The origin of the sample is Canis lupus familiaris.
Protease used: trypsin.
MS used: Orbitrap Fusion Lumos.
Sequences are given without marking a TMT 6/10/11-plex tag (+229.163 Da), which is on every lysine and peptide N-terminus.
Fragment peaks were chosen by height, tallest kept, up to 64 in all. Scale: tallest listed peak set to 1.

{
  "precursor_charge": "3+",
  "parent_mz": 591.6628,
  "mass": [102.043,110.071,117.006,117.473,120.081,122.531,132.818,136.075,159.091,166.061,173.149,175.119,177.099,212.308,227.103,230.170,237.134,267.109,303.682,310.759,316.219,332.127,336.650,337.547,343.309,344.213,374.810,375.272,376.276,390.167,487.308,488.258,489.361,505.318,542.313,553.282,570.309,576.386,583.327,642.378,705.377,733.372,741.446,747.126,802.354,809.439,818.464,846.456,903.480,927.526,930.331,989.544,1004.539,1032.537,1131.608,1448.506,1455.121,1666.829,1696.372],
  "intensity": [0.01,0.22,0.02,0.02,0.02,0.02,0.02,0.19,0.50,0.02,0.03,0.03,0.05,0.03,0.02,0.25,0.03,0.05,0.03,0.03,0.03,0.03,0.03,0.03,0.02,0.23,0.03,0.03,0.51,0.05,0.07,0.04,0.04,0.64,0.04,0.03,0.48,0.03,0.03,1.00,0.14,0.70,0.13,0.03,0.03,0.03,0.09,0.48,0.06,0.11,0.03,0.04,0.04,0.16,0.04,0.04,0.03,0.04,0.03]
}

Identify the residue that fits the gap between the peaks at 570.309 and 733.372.
The two peaks differ by 163.063; this matches tyrosine (Y), residue mass 163.063.

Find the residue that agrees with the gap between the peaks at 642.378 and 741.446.
Spacing 99.068 -> valine (V), residue mass 99.068.

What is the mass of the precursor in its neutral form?
The value is 1771.967 Da, the product of (m/z − 1.00728) and 3.

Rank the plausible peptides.
NPEYIWVHEK (0.99)

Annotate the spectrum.
110.071 -> Imm-H, 136.075 -> Imm-Y, 159.091 -> Imm-W, 227.103 -> internal-PE, 230.170 -> tag ion, 237.134 -> internal-VH, 267.109 -> internal-HE, 316.219 -> a1, 344.213 -> b1, 376.276 -> y1, 390.167 -> internal-PEY, 487.308 -> y2-18, 505.318 -> y2, 542.313 -> a3, 553.282 -> b3-17, 570.309 -> b3, 642.378 -> y3, 705.377 -> a4, 733.372 -> b4, 741.446 -> y4, 818.464 -> a5, 846.456 -> b5, 927.526 -> y5, 1004.539 -> a6, 1032.537 -> b6, 1131.608 -> b7